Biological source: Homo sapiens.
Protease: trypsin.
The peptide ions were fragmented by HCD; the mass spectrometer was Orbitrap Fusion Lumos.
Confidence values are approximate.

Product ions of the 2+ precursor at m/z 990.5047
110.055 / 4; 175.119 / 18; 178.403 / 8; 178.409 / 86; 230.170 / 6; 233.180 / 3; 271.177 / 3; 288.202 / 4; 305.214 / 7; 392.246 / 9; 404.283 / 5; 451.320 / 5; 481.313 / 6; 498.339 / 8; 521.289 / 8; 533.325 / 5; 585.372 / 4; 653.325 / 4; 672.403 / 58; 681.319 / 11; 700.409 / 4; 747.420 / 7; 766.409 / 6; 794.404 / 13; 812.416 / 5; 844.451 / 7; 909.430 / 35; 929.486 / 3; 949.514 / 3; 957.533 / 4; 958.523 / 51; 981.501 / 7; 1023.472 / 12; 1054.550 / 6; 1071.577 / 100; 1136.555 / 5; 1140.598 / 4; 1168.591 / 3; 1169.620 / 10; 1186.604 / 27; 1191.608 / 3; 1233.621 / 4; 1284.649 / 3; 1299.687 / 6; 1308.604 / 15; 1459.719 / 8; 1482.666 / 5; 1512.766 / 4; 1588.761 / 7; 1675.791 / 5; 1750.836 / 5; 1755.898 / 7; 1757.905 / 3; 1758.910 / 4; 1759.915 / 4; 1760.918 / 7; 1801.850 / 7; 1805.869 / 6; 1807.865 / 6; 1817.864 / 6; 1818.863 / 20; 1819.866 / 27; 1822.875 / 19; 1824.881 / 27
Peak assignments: y1 +R at 175.119, y2 +I at 288.202, y4 +PL at 498.339, y5 +S at 585.372, y6 +S at 672.403, y8 +GD at 844.451, y9 +I at 957.533, y10 +N at 1071.577, y11 +N[Deamidated] at 1186.604, y12 +L at 1299.687, y13 +C[Carbamidomethyl] at 1459.719, y14 +E at 1588.761, b1 +[TMTpro]-S at 392.246, b2 +E at 521.289, b3 +C[Carbamidomethyl] at 681.319, b4 +L at 794.404, b5 +N[Deamidated] at 909.430, b6 +N at 1023.472, b7 +I at 1136.555, b9 +GD at 1308.604, b11 +SS at 1482.666, y2-NH3 at 271.177, y4-NH3 at 481.313, y10-NH3 at 1054.550, y11-H2O at 1168.591, b13-NH3 at 1675.791, a3 at 653.325, a4 at 766.409, precursor-H2O++ at 981.501, cleaved tag at 305.214
Leading candidate: [TMTpro]-SEC[Carbamidomethyl]LN[Deamidated]NIGDSSPLIR 0.99
Theoretical neutral mass: 1978.9954 Da
Share of listed intensity explained: 52%
Bonds covered: 12 of 14
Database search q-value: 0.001
Source protein: Transportin-1 (TNPO1, Q92973)
Protein positions: 101-115
Species: Homo sapiens
Neutral mass: 1978.995 Da